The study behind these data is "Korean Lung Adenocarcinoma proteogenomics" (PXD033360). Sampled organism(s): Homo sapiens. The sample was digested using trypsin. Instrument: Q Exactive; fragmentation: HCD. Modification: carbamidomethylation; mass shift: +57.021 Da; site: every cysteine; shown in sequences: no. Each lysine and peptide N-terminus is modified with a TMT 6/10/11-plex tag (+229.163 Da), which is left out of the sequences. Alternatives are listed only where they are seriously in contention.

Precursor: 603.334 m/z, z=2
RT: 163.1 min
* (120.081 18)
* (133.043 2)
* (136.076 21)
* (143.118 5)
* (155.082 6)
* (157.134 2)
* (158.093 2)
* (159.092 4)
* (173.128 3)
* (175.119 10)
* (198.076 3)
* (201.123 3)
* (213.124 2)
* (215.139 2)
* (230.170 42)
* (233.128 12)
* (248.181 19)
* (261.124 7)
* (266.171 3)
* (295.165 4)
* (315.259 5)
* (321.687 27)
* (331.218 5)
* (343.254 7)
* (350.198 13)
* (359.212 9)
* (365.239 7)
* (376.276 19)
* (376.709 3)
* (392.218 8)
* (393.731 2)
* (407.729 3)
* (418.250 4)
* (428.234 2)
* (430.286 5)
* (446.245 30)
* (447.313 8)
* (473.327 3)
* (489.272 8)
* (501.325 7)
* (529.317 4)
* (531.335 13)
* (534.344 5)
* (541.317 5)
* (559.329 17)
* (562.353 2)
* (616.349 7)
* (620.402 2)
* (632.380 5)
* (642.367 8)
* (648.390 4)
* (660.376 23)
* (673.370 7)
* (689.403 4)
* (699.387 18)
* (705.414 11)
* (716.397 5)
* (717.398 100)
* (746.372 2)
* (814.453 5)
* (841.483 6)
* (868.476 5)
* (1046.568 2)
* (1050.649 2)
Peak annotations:
mz,ion
295.17,y2+
392.22,y3+
489.27,y4+
359.21,b1+
446.25,b2+
559.33,b3+
660.38,b4+
717.40,b5+
814.45,b6+
428.23,b2-H2O+
541.32,b3-H2O+
642.37,b4-H2O+
699.39,b5-H2O+
331.22,a1+
418.25,a2+
531.34,a3+
632.38,a4+
689.40,a5+
155.08,int. GP
173.13,int. SL-CO
201.12,int. SL
215.14,int. LT
233.13,int. PY-CO
261.12,int. PY
136.08,imm. Y
230.17,intact tag
Peptide: ESLTGPPYL
Confidence in the match: very high
PTMs: only the fixed ones; Source protein: N-alpha-acetyltransferase 38, NatC auxiliary subunit (NAA38, Q9BRA0); Taxon: Homo sapiens; Precursor neutral mass: 1204.653 Da; Stretches of unproven order: Y8-L9